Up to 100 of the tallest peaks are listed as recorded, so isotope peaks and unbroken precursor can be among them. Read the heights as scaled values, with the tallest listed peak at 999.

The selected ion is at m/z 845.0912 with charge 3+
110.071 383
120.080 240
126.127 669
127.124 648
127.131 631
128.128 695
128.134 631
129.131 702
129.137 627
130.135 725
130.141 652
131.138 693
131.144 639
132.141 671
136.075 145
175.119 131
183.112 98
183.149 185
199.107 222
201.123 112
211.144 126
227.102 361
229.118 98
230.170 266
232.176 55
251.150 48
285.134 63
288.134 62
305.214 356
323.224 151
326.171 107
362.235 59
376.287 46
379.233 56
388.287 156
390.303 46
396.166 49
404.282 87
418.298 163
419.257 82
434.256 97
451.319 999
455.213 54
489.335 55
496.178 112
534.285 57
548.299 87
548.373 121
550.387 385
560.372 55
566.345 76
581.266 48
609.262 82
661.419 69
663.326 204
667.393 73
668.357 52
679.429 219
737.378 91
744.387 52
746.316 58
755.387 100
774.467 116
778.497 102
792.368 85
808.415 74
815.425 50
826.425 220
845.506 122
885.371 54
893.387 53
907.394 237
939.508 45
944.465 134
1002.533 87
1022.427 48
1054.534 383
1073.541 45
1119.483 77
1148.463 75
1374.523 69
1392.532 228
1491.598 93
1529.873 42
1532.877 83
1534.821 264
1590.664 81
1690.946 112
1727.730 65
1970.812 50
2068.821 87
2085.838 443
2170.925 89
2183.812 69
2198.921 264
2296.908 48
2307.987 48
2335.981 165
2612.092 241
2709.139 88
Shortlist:
1. (tmtpro)-EFSSAIDIMYNGSFTDK(tmtpro), 0.90
Modified residues: a TMTpro tag on the N-terminus and a TMTpro tag on K17 | Formula: C101[13C]14H175N21[15N]4O36S | Error: -7.3 ppm | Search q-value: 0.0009 | Species: Mus musculus | Observed mass: 2532.252 Da | Stretches of unproven order: F2-S3, I8-F14
Peaks accounted for: 120.080 imm(F) | 126.127 reporter ion | 127.124 reporter ion | 127.131 reporter ion | 128.128 reporter ion | 128.134 reporter ion | 129.131 reporter ion | 129.137 reporter ion | 130.135 reporter ion | 130.141 reporter ion | 131.138 reporter ion | 131.144 reporter ion | 132.141 reporter ion | 136.075 imm(Y) | 305.214 intact tag | 434.256 b1 | 451.319 y1 | 566.345 y2 | 667.393 y3 | 668.357 b3 | 737.378 b4-H2O | 755.387 b4 | 808.415 b5-H2O | 826.425 b5 | 939.508 b6 | 1054.534 b7

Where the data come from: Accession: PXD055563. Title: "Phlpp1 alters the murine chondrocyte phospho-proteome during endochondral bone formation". Origin (species): Mus musculus. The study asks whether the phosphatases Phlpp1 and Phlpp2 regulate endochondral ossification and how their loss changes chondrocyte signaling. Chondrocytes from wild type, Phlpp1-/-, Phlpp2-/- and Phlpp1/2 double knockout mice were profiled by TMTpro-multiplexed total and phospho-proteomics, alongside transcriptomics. Sample conditions: material: chondrocytes; extract: total protein (unenriched); fraction: 01. Digestion was done with trypsin. MS instrument: Orbitrap Fusion Lumos.